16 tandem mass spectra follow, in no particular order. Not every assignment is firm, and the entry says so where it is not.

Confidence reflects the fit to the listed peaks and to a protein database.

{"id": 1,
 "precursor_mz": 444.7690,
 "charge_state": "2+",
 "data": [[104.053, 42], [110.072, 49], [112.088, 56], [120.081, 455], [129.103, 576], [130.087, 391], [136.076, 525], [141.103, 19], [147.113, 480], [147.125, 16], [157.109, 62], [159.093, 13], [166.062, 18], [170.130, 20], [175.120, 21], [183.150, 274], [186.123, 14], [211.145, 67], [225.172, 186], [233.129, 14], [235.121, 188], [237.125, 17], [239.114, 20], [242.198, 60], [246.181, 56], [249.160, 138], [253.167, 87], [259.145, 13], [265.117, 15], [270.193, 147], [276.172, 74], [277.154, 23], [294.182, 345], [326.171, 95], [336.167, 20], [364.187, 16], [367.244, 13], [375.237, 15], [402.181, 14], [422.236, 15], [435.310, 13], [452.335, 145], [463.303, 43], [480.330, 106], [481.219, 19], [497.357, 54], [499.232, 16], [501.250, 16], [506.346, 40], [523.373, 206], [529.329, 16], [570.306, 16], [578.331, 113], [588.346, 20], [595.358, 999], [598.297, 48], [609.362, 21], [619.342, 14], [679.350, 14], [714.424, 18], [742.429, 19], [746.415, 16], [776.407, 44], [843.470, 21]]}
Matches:
- RLPIDFK - secure, 99%
Peaks accounted for:
* 112.09 = R-NH3 immonium
* 120.08 = F immonium
* 129.10 = y1-H2O
* 130.09 = y1-NH3
* 147.11 = y1
* 183.15 = int LP-CO
* 211.15 = int LP
* 242.20 = a2
* 253.17 = b2-NH3
* 270.19 = b2
* 276.17 = y2-H2O
* 277.15 = y2-NH3
* 294.18 = y2
* 326.17 = int PID
* 367.24 = b3
* 452.34 = a4
* 463.30 = b4-NH3
* 480.33 = b4
* 578.33 = b5-NH3
* 595.36 = b5
* 619.34 = y5
* 714.42 = y6-H2O
* 742.43 = b6

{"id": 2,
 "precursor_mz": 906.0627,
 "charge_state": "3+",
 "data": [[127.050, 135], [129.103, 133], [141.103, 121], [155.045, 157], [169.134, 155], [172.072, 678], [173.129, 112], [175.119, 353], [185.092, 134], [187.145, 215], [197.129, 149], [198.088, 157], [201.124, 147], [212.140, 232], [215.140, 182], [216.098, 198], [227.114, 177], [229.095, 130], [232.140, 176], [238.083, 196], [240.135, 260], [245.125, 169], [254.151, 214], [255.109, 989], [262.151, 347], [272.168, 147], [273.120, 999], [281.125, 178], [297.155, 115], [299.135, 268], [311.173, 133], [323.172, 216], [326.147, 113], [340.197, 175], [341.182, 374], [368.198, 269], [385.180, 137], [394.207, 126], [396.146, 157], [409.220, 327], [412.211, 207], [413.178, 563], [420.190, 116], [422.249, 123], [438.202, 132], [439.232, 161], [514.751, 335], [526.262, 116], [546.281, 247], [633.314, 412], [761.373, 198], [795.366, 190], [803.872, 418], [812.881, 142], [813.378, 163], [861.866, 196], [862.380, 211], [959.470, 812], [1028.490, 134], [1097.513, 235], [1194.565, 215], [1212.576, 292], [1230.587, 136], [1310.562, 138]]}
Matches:
- GNTLASIAS(ph)VPSNNPSS(ph)PTQSHFSR - uncertain, 55%
- GNTLAS(ph)IASVPSNNPSS(ph)PTQSHFSR - uncertain, 40%
Peaks accounted for, taking the likeliest candidate:
* 155.05 = b2-NH3
* 169.13 = int VP-CO
* 172.07 = b2
* 173.13 = int SI-CO
* 175.12 = y1
* 185.09 = int PS
* 187.15 = int TL-CO
* 197.13 = int VP
* 198.09 = int NT-H2O
* 201.12 = int SI
* 215.14 = int TL
* 216.10 = int NT
* 229.10 = int NN
* 245.13 = a3
* 255.11 = b3-H2O
* 262.15 = y2
* 273.12 = b3
* 281.13 = int PSN-H2O
* 299.14 = int PSN
* 326.15 = int NNP
* 368.20 = b4-H2O
* 409.22 = y3
* 413.18 = int PSNN
* 439.23 = b5-H2O
* 514.75 = y9-H3PO4++
* 526.26 = b6-H2O
* 546.28 = y4
* 633.31 = y5
* 761.37 = y6
* 812.88 = y15-H3PO4++
* 813.38 = y15-H3PO4++ M+1
* 861.87 = y15++
* 959.47 = y8
* 1028.49 = y9-H3PO4
* 1212.58 = y11-H3PO4
* 1310.56 = y11

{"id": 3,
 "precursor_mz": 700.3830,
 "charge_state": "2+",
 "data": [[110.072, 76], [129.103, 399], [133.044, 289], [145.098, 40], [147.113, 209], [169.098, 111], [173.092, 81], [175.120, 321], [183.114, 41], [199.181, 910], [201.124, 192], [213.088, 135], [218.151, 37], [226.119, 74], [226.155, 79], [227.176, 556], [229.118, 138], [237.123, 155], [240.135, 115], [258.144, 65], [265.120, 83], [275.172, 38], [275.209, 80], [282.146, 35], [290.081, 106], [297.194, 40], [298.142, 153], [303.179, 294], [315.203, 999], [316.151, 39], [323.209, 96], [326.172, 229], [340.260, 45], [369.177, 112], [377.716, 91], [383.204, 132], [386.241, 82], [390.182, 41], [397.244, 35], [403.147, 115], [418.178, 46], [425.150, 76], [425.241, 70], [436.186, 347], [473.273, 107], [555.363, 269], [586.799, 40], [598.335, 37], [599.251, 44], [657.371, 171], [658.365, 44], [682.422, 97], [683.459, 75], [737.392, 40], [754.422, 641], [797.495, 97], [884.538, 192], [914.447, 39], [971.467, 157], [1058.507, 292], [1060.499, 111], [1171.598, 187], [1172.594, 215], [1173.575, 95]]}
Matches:
- ATDDLSNKPLAVR - probable, 90%
Peaks accounted for:
* 145.10 = a2
* 173.09 = b2
* 175.12 = y1
* 403.15 = b4
* 555.36 = y5
* 683.46 = y6
* 797.50 = y7
* 884.54 = y8

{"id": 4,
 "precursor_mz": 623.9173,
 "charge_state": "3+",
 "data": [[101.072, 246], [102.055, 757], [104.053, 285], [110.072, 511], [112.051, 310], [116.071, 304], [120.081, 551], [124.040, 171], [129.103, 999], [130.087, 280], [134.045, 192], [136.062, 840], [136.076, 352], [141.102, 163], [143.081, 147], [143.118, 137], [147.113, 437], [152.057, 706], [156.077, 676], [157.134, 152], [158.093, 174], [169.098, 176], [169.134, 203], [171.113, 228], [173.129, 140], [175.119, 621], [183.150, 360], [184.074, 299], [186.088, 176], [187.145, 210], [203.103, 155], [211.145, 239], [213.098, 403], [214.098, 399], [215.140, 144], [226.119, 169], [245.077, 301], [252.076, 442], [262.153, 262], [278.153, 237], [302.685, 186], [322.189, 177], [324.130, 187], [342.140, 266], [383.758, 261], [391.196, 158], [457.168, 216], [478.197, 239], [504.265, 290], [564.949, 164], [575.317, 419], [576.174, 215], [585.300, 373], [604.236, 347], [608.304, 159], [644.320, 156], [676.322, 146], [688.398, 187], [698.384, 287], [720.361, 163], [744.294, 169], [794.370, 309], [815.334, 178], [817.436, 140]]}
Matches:
- QAT(ph)PDLEGVAGM(ox)FDEGH - probable, 90%
Peaks accounted for:
* 101.07 = a1
* 102.06 = E immonium
* 104.05 = M immonium
* 110.07 = H immonium
* 120.08 = F immonium
* 156.08 = y1
* 213.10 = y2
* 324.13 = y3-H2O
* 342.14 = y3
* 457.17 = y4
* 576.17 = b5-NH3
* 604.24 = y5
* 608.30 = b6-H3PO4
* 744.29 = y7-CH4SO
* 794.37 = b8-H3PO4
* 815.33 = y8-CH4SO

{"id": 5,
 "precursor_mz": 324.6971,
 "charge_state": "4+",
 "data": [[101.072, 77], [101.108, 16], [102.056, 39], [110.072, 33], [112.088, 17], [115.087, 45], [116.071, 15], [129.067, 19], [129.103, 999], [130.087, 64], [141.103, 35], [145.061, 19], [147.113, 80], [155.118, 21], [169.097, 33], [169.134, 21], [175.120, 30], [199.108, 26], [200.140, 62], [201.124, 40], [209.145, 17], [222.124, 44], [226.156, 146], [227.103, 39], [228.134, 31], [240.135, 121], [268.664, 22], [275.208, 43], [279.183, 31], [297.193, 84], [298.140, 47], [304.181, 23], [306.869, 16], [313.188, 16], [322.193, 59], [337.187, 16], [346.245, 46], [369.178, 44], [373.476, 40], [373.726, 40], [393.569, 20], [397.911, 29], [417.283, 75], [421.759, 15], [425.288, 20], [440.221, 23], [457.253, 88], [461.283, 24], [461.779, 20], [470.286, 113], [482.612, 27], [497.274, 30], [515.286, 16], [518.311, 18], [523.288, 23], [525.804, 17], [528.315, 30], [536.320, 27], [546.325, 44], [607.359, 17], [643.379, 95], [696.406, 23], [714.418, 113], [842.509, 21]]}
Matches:
- VEKPKAPEAAKK - secure, 99%
Peaks accounted for:
* 101.11 = K immonium
* 102.06 = E immonium
* 129.10 = y1-H2O
* 130.09 = y1-NH3
* 147.11 = y1
* 201.12 = a2
* 209.15 = y4++
* 275.21 = y2
* 297.19 = int PKA
* 298.14 = int APE
* 313.19 = y6-H2O++
* 322.19 = y6++
* 346.25 = y3
* 369.18 = int APEA
* 417.28 = y4
* 421.76 = y8++
* 425.29 = int KPKA
* 461.28 = y9-H2O++
* 470.29 = y9++
* 497.27 = int PEAAK
* 523.29 = int PKAPE
* 528.32 = y5-H2O
* 546.33 = y5
* 643.38 = y6
* 696.41 = y7-H2O
* 714.42 = y7
* 842.51 = y8

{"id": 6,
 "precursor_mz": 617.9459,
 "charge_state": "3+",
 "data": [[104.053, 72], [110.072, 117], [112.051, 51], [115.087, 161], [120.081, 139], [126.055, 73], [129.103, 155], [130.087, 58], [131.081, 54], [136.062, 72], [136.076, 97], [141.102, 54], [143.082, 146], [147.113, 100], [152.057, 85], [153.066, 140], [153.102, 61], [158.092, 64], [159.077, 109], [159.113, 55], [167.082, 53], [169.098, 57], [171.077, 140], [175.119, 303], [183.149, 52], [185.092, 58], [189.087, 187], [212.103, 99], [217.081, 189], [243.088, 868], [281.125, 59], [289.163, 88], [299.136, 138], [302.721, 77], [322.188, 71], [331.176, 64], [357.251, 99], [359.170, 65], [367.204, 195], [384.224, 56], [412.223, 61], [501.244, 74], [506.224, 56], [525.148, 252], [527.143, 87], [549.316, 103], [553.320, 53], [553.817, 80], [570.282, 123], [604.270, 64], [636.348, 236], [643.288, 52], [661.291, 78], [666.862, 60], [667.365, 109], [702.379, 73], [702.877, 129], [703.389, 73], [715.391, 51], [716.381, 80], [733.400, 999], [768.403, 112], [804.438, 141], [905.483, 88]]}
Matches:
- AAS(ph)FSGTGTSTAPSNIFR - uncertain, 40%
- AASFS(ph)GTGTSTAPSNIFR - outside chance, 15%
- AASFSGT(ph)GTSTAPSNIFR - outside chance, 15%
- AASFSGTGTS(ph)TAPSNIFR - outside chance, 15%
Peaks accounted for, taking the likeliest candidate:
* 115.09 = a2
* 120.08 = F immonium
* 143.08 = b2
* 158.09 = y1-NH3
* 175.12 = y1
* 212.10 = b3-H3PO4
* 281.13 = int PSN-H2O
* 299.14 = int PSN
* 322.19 = y2
* 359.17 = b4-H3PO4
* 367.20 = y6++
* 412.22 = int PSNI
* 549.32 = y4
* 604.27 = b7-H3PO4
* 636.35 = y5
* 661.29 = b8-H3PO4
* 715.39 = y6-H2O
* 716.38 = y6-NH3
* 733.40 = y6
* 804.44 = y7
* 905.48 = y8

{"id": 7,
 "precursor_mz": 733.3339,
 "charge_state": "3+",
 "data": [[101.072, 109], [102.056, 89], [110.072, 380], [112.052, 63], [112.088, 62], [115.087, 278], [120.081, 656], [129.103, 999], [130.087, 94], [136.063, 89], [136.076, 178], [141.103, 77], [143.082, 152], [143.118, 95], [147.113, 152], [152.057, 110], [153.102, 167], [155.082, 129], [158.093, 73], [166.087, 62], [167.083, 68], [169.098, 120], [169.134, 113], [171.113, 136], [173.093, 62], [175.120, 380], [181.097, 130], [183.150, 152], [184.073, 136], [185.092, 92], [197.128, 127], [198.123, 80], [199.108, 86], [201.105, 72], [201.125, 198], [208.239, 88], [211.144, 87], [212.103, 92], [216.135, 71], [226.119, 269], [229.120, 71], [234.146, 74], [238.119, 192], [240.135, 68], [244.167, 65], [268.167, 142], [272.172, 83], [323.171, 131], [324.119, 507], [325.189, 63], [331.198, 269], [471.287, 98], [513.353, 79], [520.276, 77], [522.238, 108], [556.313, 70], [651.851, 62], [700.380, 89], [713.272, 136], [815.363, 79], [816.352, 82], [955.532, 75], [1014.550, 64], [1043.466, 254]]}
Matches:
- T(ph)PGKSS(ph)PVKLPMSEMHPSK - uncertain, 55%
- TPGKS(ph)S(ph)PVKLPMSEMHPSK - outside chance, 20%
- T(ph)PGKS(ph)SPVKLPMSEMHPSK - outside chance, 15%
Peaks accounted for, taking the likeliest candidate:
* 102.06 = E immonium
* 110.07 = H immonium
* 129.10 = y1-H2O
* 130.09 = y1-NH3
* 147.11 = y1
* 181.10 = b2-H3PO4
* 216.14 = y2-H2O
* 226.12 = y4-NH3++
* 234.15 = y2
* 238.12 = b3-H3PO4
* 331.20 = y3
* 522.24 = y9++
* 713.27 = int PMSEMH
* 1043.47 = y9

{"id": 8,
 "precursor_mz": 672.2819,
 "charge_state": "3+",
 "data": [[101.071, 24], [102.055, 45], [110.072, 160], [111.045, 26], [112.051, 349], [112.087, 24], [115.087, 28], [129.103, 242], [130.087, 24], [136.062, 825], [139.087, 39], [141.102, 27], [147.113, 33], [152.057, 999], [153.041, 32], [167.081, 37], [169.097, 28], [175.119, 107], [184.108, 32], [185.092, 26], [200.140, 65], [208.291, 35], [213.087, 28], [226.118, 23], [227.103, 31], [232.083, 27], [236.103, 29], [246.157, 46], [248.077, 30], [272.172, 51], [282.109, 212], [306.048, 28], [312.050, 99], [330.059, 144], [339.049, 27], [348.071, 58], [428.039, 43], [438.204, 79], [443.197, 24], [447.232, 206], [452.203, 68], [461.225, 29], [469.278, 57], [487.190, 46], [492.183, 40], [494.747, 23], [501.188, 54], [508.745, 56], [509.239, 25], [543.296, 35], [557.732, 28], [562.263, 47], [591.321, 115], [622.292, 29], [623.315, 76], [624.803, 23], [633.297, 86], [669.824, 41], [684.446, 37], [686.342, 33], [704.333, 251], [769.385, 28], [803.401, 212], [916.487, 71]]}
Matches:
- S(ph)PDAKS(ph)ESHLVAADGQSR - uncertain, 55%
- S(ph)PDAKSES(ph)HLVAADGQSR - uncertain, 40%
Peaks accounted for, taking the likeliest candidate:
* 101.07 = Q immonium
* 102.06 = E immonium
* 110.07 = H immonium
* 112.09 = R-NH3 immonium
* 167.08 = b2-H3PO4
* 175.12 = y1
* 282.11 = b3-H3PO4
* 447.23 = y4
* 501.19 = b9-H3PO4++
* 557.73 = b10-H3PO4++
* 562.26 = y5
* 633.30 = y6
* 669.82 = y13-H3PO4++
* 704.33 = y7
* 769.39 = y15-H3PO4++
* 803.40 = y8
* 916.49 = y9

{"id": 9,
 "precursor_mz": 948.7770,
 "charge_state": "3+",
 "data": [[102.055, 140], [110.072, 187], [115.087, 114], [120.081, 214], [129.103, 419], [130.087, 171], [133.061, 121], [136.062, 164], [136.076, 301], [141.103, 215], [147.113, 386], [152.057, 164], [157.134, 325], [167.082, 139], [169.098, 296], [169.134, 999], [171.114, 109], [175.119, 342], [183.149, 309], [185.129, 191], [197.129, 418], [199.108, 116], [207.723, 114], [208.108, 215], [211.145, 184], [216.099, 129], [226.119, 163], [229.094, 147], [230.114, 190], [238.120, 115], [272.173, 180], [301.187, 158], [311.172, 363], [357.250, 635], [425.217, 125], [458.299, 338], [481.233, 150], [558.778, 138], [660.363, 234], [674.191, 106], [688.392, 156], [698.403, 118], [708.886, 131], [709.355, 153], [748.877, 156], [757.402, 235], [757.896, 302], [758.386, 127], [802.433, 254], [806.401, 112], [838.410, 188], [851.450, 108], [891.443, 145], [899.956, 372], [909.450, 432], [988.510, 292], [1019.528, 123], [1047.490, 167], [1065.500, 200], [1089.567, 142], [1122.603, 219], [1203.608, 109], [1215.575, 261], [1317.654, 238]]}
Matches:
- ALGTTHEQASS(ph)PAPVNNTWNTETPIK - favoured, 80%
- ALGTTHEQAS(ph)SPAPVNNTWNTETPIK - outside chance, 20%
Peaks accounted for, taking the likeliest candidate:
* 102.06 = E immonium
* 110.07 = H immonium
* 129.10 = y1-H2O
* 130.09 = y1-NH3
* 147.11 = y1
* 157.13 = a2
* 185.13 = b2
* 311.17 = int PVN
* 357.25 = y3
* 425.22 = int PVNN
* 458.30 = y4
* 688.39 = y6
* 748.88 = y13-NH3++
* 802.43 = y7
* 838.41 = b8
* 891.44 = b9-H2O
* 909.45 = b9
* 988.51 = y8
* 1065.50 = b11-H3PO4
* 1089.57 = y9
* 1203.61 = y10
* 1317.65 = y11

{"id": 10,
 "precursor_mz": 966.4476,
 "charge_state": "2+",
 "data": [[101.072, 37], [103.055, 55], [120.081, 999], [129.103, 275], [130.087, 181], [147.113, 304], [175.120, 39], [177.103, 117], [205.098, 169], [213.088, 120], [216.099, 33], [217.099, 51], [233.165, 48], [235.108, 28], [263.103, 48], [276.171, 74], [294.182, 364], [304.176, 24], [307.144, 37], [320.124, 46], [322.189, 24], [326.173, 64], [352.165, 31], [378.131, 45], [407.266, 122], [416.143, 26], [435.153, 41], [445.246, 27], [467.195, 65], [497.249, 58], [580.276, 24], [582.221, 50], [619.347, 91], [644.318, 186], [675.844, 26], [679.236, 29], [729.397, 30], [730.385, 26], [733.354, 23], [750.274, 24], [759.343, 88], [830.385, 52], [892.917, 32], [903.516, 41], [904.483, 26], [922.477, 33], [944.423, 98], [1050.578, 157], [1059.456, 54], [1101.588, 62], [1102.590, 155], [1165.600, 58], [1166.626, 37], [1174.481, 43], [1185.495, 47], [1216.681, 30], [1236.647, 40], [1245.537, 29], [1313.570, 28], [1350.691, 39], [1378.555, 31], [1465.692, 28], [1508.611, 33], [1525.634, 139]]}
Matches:
- FGFDDNADFRQPDIFK - secure, 99%
Peaks accounted for:
* 101.07 = Q immonium
* 120.08 = F immonium
* 129.10 = y1-H2O
* 130.09 = y1-NH3
* 147.11 = y1
* 177.10 = a2
* 205.10 = b2
* 213.09 = int PD
* 235.11 = int FD-CO
* 263.10 = int FD
* 276.17 = y2-H2O
* 294.18 = y2
* 304.18 = int FR
* 320.12 = int GFD
* 326.17 = int PDI
* 352.17 = b3
* 378.13 = int FDD
* 407.27 = y3
* 416.14 = int DDNA
* 435.15 = int GFDD
* 467.20 = b4
* 497.25 = int RQPD
* 582.22 = b5
* 619.35 = y5
* 675.84 = y11++
* 679.24 = b6-NH3
* 729.40 = y6-H2O
* 730.39 = y6-NH3
* 733.35 = y12++
* 750.27 = b7-NH3
* 892.92 = y15++
* 903.52 = y7
* 1050.58 = y8
* 1165.60 = y9
* 1185.50 = b10
* 1236.65 = y10
* 1313.57 = b11
* 1350.69 = y11
* 1465.69 = y12
* 1508.61 = b13-NH3
* 1525.63 = b13

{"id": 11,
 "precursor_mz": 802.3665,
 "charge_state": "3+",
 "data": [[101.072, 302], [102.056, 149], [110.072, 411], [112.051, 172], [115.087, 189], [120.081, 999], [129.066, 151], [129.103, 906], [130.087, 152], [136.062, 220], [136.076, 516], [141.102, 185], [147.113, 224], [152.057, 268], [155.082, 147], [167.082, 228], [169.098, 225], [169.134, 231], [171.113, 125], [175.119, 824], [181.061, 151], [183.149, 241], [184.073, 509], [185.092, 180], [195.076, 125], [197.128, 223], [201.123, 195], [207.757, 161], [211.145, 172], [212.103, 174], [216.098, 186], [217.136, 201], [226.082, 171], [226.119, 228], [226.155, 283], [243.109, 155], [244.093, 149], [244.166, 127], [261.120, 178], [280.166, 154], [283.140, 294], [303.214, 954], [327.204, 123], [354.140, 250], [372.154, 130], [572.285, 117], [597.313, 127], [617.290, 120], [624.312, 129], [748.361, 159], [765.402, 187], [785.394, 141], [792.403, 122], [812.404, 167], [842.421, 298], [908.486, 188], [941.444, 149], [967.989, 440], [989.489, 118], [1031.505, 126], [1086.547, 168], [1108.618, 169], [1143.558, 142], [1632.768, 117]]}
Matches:
- NS(ph)PLSMLSPKDDVETNFAFGR - uncertain, 55%
- NSPLSMLS(ph)PKDDVETNFAFGR - outside chance, 25%
- NSPLS(ph)MLSPKDDVETNFAFGR - outside chance, 10%
Peaks accounted for, taking the likeliest candidate:
* 102.06 = E immonium
* 120.08 = F immonium
* 175.12 = y1
* 184.07 = b2-H3PO4
* 597.31 = y5
* 748.36 = y13++
* 812.40 = y7
* 941.44 = y8

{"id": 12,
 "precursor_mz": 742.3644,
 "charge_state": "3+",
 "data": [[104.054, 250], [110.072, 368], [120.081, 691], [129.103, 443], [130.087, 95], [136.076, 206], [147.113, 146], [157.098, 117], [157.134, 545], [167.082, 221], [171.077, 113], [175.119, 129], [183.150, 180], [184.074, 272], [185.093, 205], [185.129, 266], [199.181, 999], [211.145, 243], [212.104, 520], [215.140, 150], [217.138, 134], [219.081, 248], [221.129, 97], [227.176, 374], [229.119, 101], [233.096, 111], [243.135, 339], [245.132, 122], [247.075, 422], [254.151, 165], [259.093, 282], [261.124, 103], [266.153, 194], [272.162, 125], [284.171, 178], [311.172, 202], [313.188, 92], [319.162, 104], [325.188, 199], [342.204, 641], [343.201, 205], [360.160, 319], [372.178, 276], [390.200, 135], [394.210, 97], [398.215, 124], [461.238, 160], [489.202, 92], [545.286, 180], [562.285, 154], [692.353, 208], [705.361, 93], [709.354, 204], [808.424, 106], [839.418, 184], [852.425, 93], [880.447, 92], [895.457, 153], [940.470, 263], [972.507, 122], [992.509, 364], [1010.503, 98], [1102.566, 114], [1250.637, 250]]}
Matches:
- LLDMLEEMPNVTFFFNHK - secure, 99%
Peaks accounted for:
* 104.05 = M immonium
* 110.07 = H immonium
* 120.08 = F immonium
* 129.10 = y1-H2O
* 130.09 = y1-NH3
* 147.11 = y1
* 199.18 = a2
* 227.18 = b2
* 284.17 = y2
* 311.17 = int PNV
* 342.20 = b3
* 360.16 = int LDM
* 372.18 = int LEE
* 398.22 = y3
* 489.20 = int DMLE
* 545.29 = y4
* 692.35 = y5
* 839.42 = y6
* 940.47 = y7
* 1250.64 = y10

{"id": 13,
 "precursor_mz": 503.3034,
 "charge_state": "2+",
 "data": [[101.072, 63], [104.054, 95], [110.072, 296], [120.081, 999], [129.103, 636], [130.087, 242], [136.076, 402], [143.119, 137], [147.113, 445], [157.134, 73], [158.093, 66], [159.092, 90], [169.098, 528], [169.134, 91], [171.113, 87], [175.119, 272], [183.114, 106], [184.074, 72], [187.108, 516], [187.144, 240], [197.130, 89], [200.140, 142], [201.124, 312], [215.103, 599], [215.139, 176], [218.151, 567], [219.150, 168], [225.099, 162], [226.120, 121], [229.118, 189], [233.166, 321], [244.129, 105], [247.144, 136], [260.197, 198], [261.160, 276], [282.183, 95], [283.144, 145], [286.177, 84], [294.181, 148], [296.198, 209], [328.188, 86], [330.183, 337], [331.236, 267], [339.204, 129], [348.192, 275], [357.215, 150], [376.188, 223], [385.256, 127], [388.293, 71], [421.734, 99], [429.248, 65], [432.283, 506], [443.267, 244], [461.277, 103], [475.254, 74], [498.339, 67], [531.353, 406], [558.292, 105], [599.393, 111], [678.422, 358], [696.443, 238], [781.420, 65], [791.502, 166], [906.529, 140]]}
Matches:
- VDLFVTIAK - secure, 99%
Peaks accounted for:
* 120.08 = F immonium
* 129.10 = y1-H2O
* 130.09 = y1-NH3
* 147.11 = y1
* 187.11 = a2
* 187.14 = int TI-CO
* 197.13 = int TI-H2O
* 200.14 = y2-H2O
* 201.12 = y2-NH3
* 215.10 = b2
* 215.14 = int TI
* 218.15 = y2
* 219.15 = int FV-CO
* 229.12 = int DL
* 233.17 = int LF-CO
* 247.14 = int FV
* 261.16 = int LF
* 286.18 = int TIA
* 328.19 = b3
* 330.18 = int FVT-H2O
* 331.24 = y3
* 348.19 = int FVT
* 376.19 = int DLF
* 432.28 = y4
* 461.28 = int LFVT
* 475.25 = b4
* 531.35 = y5
* 678.42 = y6
* 791.50 = y7
* 906.53 = y8

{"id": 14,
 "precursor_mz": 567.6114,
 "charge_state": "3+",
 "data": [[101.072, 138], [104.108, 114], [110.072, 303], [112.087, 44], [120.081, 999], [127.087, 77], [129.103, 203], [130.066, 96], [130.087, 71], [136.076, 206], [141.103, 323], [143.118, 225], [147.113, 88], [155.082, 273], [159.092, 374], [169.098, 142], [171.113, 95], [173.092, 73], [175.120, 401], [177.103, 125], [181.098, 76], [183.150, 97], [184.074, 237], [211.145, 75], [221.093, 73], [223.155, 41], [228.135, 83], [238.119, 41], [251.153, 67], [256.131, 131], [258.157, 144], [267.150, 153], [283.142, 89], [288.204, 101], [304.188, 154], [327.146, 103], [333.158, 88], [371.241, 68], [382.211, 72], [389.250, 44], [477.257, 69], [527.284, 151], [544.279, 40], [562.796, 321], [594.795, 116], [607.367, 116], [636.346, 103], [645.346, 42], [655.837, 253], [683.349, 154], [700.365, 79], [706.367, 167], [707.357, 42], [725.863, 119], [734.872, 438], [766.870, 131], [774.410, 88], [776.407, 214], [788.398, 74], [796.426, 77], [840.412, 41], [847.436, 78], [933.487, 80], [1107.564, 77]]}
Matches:
- APGTWATFM(ox)DIYRR - probable, 90%
Peaks accounted for:
* 112.09 = R-NH3 immonium
* 120.08 = F immonium
* 136.08 = Y immonium
* 141.10 = a2
* 159.09 = W immonium
* 169.10 = b2
* 175.12 = y1
* 238.12 = int PGT-H2O
* 256.13 = int PGT
* 304.19 = y4++
* 477.26 = y3-NH3
* 562.80 = y9-CH4SO++
* 594.80 = y9++
* 607.37 = y4
* 734.87 = y12-CH4SO++
* 766.87 = y12++

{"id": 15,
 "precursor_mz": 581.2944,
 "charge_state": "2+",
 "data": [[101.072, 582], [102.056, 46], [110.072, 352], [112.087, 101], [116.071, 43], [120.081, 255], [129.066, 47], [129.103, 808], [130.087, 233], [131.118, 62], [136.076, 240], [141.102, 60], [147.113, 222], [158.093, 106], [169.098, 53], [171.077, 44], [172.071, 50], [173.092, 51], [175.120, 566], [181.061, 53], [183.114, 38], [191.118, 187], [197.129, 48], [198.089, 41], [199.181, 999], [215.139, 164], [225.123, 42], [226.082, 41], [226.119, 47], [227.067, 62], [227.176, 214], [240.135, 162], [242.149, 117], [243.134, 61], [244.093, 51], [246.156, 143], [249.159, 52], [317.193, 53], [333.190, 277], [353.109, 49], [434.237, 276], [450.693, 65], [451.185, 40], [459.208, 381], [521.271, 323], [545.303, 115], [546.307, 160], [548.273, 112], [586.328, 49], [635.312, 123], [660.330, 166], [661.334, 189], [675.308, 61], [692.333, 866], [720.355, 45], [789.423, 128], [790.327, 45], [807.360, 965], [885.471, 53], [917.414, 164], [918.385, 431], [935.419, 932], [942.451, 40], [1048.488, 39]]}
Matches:
- LLQDGNSTSAR - secure, 99%
Peaks accounted for:
* 101.07 = Q immonium
* 112.09 = R-NH3 immonium
* 158.09 = y1-NH3
* 172.07 = int GN
* 175.12 = y1
* 199.18 = a2
* 227.18 = b2
* 242.15 = int LQ
* 244.09 = int QD
* 246.16 = y2
* 333.19 = y3
* 434.24 = y4
* 459.21 = y9-H2O++
* 521.27 = y5
* 635.31 = y6
* 675.31 = y7-NH3
* 692.33 = y7
* 790.33 = y8-NH3
* 807.36 = y8
* 917.41 = y9-H2O
* 918.39 = y9-NH3
* 935.42 = y9

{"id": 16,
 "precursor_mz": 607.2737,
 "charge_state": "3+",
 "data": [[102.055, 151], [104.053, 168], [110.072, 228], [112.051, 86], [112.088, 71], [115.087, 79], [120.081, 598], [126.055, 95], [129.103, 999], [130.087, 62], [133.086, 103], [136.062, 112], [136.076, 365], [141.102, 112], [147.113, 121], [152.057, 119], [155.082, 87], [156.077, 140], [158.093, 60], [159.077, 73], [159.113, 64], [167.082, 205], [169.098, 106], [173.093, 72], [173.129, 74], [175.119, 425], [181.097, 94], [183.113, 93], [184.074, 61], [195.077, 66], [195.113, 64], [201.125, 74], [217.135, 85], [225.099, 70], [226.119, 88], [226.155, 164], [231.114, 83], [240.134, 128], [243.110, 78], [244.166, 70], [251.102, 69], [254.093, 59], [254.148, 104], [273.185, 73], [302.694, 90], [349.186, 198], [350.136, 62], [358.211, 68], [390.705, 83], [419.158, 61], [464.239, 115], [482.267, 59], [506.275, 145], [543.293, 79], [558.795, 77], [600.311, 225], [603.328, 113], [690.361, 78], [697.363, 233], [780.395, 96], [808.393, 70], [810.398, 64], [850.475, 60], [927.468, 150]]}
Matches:
- MKDAYSVFT(ph)PGANGGPK - secure, 98%
Peaks accounted for:
* 104.05 = M immonium
* 120.08 = F immonium
* 129.10 = y1-H2O
* 130.09 = y1-NH3
* 136.08 = Y immonium
* 147.11 = y1
* 226.12 = int PGA
* 226.16 = y2-H2O
* 243.11 = int GAN
* 244.17 = y2
* 349.19 = y8++
* 350.14 = int DAY
* 358.21 = y4
* 390.71 = y9-H3PO4++
* 464.24 = y10-H3PO4++
* 543.29 = y6
* 600.31 = y7
* 697.36 = y8
* 780.40 = y9-H3PO4
* 927.47 = y10-H3PO4

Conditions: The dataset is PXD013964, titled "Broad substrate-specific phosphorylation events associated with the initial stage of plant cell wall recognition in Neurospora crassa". Species sampled: Neurospora crassa. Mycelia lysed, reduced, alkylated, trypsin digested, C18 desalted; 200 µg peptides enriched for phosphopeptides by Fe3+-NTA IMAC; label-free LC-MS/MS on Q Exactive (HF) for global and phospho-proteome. The proteins were cleaved with trypsin.